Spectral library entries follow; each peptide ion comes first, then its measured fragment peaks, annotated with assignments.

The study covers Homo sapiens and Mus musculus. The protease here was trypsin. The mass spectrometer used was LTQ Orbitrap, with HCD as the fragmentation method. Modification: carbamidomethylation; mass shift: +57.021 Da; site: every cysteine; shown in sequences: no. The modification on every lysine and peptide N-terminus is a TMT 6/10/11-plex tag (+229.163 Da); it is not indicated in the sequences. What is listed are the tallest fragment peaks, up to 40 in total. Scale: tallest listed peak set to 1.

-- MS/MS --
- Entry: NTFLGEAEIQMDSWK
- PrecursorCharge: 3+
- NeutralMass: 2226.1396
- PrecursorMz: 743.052
120.0807 0.059 = imm. F
159.0914 0.133 = imm. W
167.0812 0.081
178.3501 0.084
187.0710 0.225 = internal GE
197.1280 0.077
201.0865 0.198 = internal EA
230.1698 0.464 = tag ion
242.1495 0.107 = internal IQ
258.1080 0.060 = internal GEA
344.2127 0.139 = b1+
353.2098 0.083
357.1222 0.056
376.2755 0.911 = y1+
381.7207 0.066
417.2658 0.056 = a2+
445.2602 0.296 = b2+
546.3809 0.060
548.3022 0.054
562.3542 0.396 = y2+
564.3334 0.119 = a3+
592.3283 0.680 = b3+
649.3860 0.632 = y3+
677.4178 0.079 = a4+
705.4120 0.696 = b4+
746.4025 0.057 = y4-H2O+
760.4204 0.055
761.4246 0.057
762.4331 0.608 = b5+
764.4125 0.508 = y4+
863.4802 0.208 = a6+
891.4756 1.000 = b6+
895.4526 0.408 = y5+
934.5168 0.062 = a7+
962.5120 0.543 = b7+
1006.4858 0.131 = y6-NH3+
1023.5110 0.170 = y6+
1063.5594 0.170 = a8+
1091.5542 0.943 = b8+
1204.6372 0.088 = b9+
Confidence: 0.99

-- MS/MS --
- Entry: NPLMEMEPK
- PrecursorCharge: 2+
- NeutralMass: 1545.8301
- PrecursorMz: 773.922
110.0708 0.129
120.0803 0.059
173.1489 0.076
175.1182 0.063
176.1589 0.086
178.3443 0.044
178.3509 0.150
183.1485 0.102 = internal PL-CO
186.1522 0.050
188.1590 0.083
198.0752 0.073
211.1432 0.125 = internal PL
230.1694 1.000 = tag ion
230.1757 0.059
248.1798 0.051
261.0894 0.083 = internal ME
272.1596 0.134
316.2176 0.243 = a1+
342.1837 0.047 = internal PLM
344.2124 0.632 = b1+
376.2750 0.205 = y1+
414.1649 0.055
441.2652 0.148 = b2+
471.2259 0.116 = internal PLME
473.3277 0.990 = y2+
526.3541 0.137 = a3+
554.3490 0.231 = b3+
584.3588 0.111 = y3-H2O+
602.3695 0.070 = y3+
685.3889 0.152 = b4+
733.4094 0.112 = y4+
786.4369 0.058 = a5+
814.4310 0.318 = b5+
862.4520 0.091 = y5+
945.4713 0.134 = b6+
993.4920 0.117 = y6+
1046.5137 0.049 = a7+
1074.5129 0.142 = b7+
1203.6282 0.149 = y8+
1389.7039 0.060
Confidence: 0.99